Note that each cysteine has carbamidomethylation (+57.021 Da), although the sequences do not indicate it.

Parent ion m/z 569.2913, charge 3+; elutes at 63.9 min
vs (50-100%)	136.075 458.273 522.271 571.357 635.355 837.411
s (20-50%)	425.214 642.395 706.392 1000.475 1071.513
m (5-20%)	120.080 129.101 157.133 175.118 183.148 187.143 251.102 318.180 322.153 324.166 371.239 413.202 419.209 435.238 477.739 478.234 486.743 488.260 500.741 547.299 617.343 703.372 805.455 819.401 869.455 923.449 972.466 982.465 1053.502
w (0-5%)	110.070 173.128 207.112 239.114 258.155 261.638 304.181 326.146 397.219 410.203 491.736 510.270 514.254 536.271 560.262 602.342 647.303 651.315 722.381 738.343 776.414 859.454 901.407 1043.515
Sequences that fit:
  VSHTPLSDYAISIM(ox)R	confident
PTMs: oxidation on M14
Calculated mass: 1704.8505 Da
Matched intensity: 84%
Backbone bonds with an ion: 12 of 14
Species: Pisum sativum
Observed mass: 1704.852 Da
Order not shown by the fragments: S2-H3, I11-S12
Peak annotations: 110.070 is Imm-H, 136.075 is Imm-Y, 175.118 is y1, 239.114 is HT internal, 258.155 is y2-CH4SO, 261.638 is b5++, 318.180 is b6++, 322.153 is y2, 324.166 is b3, 326.146 is SHT internal, 371.239 is y3-CH4SO, 397.219 is a4, 410.203 is b8-H2O++, 413.202 is PLSD internal, 419.209 is b8++, 425.214 is b4, 435.238 is y3, 458.273 is y4-CH4SO, 491.736 is b9-H2O++, 500.741 is b9++, 522.271 is b5, 536.271 is y14+++, 571.357 is y5-CH4SO, 617.343 is b6-H2O, 635.355 is b6, 642.395 is y6-CH4SO, 647.303 is PLSDYA internal, 706.392 is y6, 722.381 is b7, 805.455 is y7-CH4SO, 819.401 is b8-H2O, 837.411 is b8, 869.455 is y7, 982.465 is b9-H2O, 1000.475 is b9, 1043.515 is a10, 1053.502 is b10-H2O, 1071.513 is b10

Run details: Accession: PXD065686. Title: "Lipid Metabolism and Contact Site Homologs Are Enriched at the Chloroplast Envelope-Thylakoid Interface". The sample was obtained from Lathyrus oleraceus. Recorded for this sample: material: chloroplast membrane fraction; extract: sucrose gradient membrane fraction, in-gel tryptic digest. The protein sample was treated with trypsin for digestion. Measurements were performed with Orbitrap Eclipse as the instrument.